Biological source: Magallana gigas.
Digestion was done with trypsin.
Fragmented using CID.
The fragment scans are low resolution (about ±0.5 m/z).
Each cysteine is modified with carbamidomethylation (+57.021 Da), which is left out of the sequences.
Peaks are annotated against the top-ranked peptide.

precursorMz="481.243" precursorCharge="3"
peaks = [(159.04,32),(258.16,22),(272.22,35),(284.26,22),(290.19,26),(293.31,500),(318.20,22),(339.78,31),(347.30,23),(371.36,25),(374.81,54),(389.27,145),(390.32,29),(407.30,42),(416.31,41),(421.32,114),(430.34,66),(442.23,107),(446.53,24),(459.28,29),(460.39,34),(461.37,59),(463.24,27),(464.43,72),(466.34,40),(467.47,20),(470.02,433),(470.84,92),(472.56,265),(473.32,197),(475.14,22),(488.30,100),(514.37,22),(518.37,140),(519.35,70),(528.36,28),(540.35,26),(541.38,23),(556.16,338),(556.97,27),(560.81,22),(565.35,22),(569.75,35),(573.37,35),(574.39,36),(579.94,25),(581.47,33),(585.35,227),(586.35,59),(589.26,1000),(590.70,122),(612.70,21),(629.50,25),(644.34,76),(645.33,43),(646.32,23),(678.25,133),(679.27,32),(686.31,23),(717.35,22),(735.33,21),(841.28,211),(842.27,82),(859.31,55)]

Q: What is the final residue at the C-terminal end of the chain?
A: Residue: arginine (R).

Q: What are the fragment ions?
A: y12²⁺ = 629.50, y13²⁺ +P = 678.25, b9 = 859.31, b9-H2O²⁺ = 421.32

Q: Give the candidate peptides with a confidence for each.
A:
* SPSRTASATSSHPR: 0.95

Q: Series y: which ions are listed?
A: y12 and y13.

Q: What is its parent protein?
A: C2H2-type domain-containing protein (A0A8W8JIE5), residues 302 to 315.

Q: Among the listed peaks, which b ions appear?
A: b9.

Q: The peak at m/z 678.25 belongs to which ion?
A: m/z 678.25: y13²⁺, the last 13 residues (PSRTASATSSHPR), charge 2+.